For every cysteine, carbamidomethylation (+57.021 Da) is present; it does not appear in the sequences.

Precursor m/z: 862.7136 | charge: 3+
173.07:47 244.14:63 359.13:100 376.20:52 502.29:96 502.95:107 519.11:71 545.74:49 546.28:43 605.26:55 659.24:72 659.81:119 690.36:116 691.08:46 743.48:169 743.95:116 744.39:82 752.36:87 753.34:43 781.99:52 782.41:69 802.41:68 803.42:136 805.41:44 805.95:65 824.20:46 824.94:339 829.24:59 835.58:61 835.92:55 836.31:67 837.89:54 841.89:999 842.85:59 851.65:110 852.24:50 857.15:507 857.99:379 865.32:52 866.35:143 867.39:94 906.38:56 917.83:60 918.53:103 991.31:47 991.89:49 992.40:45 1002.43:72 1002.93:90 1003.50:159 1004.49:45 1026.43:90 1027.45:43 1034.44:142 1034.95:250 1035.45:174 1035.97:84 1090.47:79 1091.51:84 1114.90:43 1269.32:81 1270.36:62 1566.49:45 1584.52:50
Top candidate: N[Deamidated]GADCPCHQLDNLSHNFLIM[Oxidation]GR (95%)
Modified residues: deamidation on N1 and oxidation on M20
Formula: C106H164N34O36S3
Calculated mass: 2585.1210 Da
Error: -0.8 ppm
Share of listed intensity explained: 29%
Backbone bonds with an ion: 10 of 21
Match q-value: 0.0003
Protein's organism: Mus musculus
Observed mass: 2585.119 Da
Fragment assignments:
173.07 47 b2
244.14 63 b3
359.13 100 b4
376.20 52 unassigned
502.29 96 y8^2 or b5-NH3
502.95 107 unassigned
519.11 71 b5
545.74 49 y9^2
546.28 43 unassigned
605.26 55 y5
659.24 72 unassigned
659.81 119 y11^2
690.36 116 y17^3
691.08 46 unassigned
743.48 169 y18^3
743.95 116 unassigned
744.39 82 unassigned
752.36 87 y6
753.34 43 y6 M+1
781.99 52 unassigned
782.41 69 unassigned
802.41 68 unassigned
803.42 136 unassigned
805.41 44 unassigned
805.95 65 unassigned
824.20 46 unassigned
824.94 339 unassigned
829.24 59 unassigned
835.58 61 unassigned
835.92 55 unassigned
836.31 67 unassigned
837.89 54 unassigned
841.89 999 unassigned
842.85 59 unassigned
851.65 110 unassigned
852.24 50 unassigned
857.15 507 unassigned
857.99 379 unassigned
865.32 52 unassigned
866.35 143 y7
867.39 94 y7 M+1
906.38 56 unassigned
917.83 60 b16^2
918.53 103 unassigned
991.31 47 b17^2
991.89 49 unassigned
992.40 45 unassigned
1002.43 72 unassigned
1002.93 90 unassigned
1003.50 159 y8
1004.49 45 y8 M+1
1026.43 90 unassigned
1027.45 43 unassigned
1034.44 142 unassigned
1034.95 250 y17^2
1035.45 174 unassigned
1035.97 84 unassigned
1090.47 79 y9
1091.51 84 unassigned
1114.90 43 unassigned
1269.32 81 b11
1270.36 62 b11 M+1
1566.49 45 unassigned
1584.52 50 unassigned

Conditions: Sampled organism(s): Mus musculus. enzyme=trypsin. The instrument was Orbitrap Fusion Lumos, and the fragmentation method was HCD. Fragment masses are of low resolution, good to about 0.5 m/z.